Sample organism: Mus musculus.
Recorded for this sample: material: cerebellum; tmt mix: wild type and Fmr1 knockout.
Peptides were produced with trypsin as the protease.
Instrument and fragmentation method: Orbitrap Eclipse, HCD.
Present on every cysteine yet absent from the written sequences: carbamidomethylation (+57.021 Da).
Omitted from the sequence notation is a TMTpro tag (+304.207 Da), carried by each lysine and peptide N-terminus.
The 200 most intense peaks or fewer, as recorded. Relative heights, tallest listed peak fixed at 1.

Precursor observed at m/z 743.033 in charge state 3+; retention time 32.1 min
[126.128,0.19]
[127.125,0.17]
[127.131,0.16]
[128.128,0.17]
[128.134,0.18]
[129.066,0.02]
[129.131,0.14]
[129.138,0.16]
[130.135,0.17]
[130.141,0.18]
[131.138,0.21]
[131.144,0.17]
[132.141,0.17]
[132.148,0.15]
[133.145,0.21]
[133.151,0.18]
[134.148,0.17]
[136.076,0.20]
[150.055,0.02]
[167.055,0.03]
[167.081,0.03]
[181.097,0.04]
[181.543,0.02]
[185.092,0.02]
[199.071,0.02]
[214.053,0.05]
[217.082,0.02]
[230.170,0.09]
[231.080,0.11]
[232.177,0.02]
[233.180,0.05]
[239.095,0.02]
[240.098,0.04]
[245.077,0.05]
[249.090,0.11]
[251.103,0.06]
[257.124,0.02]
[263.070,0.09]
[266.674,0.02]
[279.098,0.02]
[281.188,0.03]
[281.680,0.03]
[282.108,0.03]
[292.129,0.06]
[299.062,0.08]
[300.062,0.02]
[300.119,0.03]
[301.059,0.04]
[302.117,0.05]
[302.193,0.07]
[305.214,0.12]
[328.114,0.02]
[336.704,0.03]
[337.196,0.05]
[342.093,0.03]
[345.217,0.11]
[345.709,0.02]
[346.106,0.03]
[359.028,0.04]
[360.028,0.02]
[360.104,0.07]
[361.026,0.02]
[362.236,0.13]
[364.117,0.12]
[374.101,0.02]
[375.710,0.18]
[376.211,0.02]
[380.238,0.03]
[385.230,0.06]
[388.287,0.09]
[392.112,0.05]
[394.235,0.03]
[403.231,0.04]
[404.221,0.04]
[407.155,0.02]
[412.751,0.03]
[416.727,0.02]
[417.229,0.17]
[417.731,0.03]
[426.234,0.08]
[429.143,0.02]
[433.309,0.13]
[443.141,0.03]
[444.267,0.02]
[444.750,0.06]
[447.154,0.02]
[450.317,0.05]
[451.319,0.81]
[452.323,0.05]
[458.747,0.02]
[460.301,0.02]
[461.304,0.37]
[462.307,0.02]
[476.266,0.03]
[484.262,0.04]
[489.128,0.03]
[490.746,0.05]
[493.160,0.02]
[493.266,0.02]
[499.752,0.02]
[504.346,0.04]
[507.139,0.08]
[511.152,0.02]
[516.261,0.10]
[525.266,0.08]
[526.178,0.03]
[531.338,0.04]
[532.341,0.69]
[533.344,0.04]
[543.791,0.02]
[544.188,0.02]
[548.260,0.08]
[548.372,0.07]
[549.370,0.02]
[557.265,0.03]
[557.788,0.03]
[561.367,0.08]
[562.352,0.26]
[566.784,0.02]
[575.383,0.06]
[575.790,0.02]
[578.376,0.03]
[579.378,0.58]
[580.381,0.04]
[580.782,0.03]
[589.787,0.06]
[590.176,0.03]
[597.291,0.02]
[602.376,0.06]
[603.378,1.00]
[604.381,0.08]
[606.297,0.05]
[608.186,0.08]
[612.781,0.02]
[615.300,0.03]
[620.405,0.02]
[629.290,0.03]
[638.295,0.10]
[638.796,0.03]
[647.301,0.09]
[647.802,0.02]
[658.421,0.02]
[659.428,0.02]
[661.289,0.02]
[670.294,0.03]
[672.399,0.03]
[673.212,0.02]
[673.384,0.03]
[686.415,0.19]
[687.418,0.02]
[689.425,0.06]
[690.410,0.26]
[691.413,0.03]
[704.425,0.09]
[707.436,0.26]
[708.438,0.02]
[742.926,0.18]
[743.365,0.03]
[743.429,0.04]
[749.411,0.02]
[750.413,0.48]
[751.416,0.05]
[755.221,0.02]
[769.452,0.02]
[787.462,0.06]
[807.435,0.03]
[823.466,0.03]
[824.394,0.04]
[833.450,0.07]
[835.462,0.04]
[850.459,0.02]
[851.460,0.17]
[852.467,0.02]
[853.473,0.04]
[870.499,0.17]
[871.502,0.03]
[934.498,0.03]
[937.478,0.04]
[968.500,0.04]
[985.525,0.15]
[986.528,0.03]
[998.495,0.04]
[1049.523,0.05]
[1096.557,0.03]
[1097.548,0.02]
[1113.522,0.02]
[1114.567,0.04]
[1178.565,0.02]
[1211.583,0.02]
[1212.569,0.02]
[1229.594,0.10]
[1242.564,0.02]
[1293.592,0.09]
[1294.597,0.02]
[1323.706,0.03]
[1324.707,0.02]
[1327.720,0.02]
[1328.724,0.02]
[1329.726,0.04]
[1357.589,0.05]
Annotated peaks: 451.319 is y1+, 579.378 is y2+, 707.436 is y3+, 870.499 is y4+, 985.525 is y5+, 493.266 is y5++, 1114.567 is y6+, 557.788 is y6++, 1229.594 is y7+, 615.300 is y7++, 362.236 is b1+, 461.304 is b2+, 532.341 is b3+, 603.378 is b4+, 750.413 is b5+, 851.460 is b6+, 998.495 is b7+, 1113.522 is b8+, 1242.564 is b9+, 1357.589 is b10+, 561.367 is y2-H2O+, 562.352 is y2-NH3+, 281.680 is y2-NH3++, 689.425 is y3-H2O+, 690.410 is y3-NH3+, 345.709 is y3-NH3++, 853.473 is y4-NH3+, 968.500 is y5-NH3+, 484.262 is y5-H2O++, 1096.557 is y6-H2O+, 1211.583 is y7-H2O+, 1212.569 is y7-NH3+, 606.297 is y7-H2O++, 686.415 is b5-CH4SO+, 787.462 is b6-CH4SO+, 833.450 is b6-H2O+, 934.498 is b7-CH4SO+, 1049.523 is b8-CH4SO+, 1178.565 is b9-CH4SO+, 1293.592 is b10-CH4SO+, 433.309 is a2+, 504.346 is a3+, 575.383 is a4+, 823.466 is a6+, 217.082 is DE-CO internal, 231.080 is M[Oxidation]T-H2O internal, 245.077 is DE internal, 249.090 is M[Oxidation]T internal, 251.103 is DY-CO internal, 257.124 is QQ internal, 263.070 is M[Oxidation]D internal, 279.098 is DY internal, 292.129 is YQ internal, 342.093 is DED-H2O internal, 346.106 is TM[Oxidation]D-H2O internal, 360.104 is DED internal, 364.117 is TM[Oxidation]D internal, 374.101 is M[Oxidation]DE-H2O internal, 392.112 is M[Oxidation]DE internal, 407.155 is DYQ internal, 493.160 is TM[Oxidation]DE internal, 507.139 is M[Oxidation]DED internal, 511.152 is M[Oxidation]TM[Oxidation]D internal, 136.076 is immonium Y, 305.214 is whole tag, 126.128 is tag reporter, 127.125 is tag reporter, 127.131 is tag reporter, 128.128 is tag reporter, 128.134 is tag reporter, 129.131 is tag reporter, 129.138 is tag reporter, 130.135 is tag reporter, 130.141 is tag reporter, 131.138 is tag reporter, 131.144 is tag reporter, 132.141 is tag reporter, 132.148 is tag reporter, 133.145 is tag reporter, 133.151 is tag reporter, 134.148 is tag reporter, 452.323 is y1+ iso1, 462.307 is b2+ iso1, 533.344 is b3+ iso1, 580.381 is y2+ iso1, 604.381 is b4+ iso1, 687.418 is b5-CH4SO+ iso1, 691.413 is y3-NH3+ iso1, 708.438 is y3+ iso1, 751.416 is b5+ iso1, 852.467 is b6+ iso1, 871.502 is y4+ iso1, 986.528 is y5+ iso1, 1294.597 is b10-CH4SO+ iso1
Peptide matches:
* GVAAM[Oxidation]TM[Oxidation]DEDYQQK (almost certain)
Mods: oxidation on M5 and oxidation on M7 | Elemental formula: C81[13C]14H153N19[15N]4O33S2 | Calculated monoisotopic mass: 2226.0794 Da | Share of listed intensity explained: 73% | Bond coverage: 13 of 13 | Precursor neutral mass: 2226.077 Da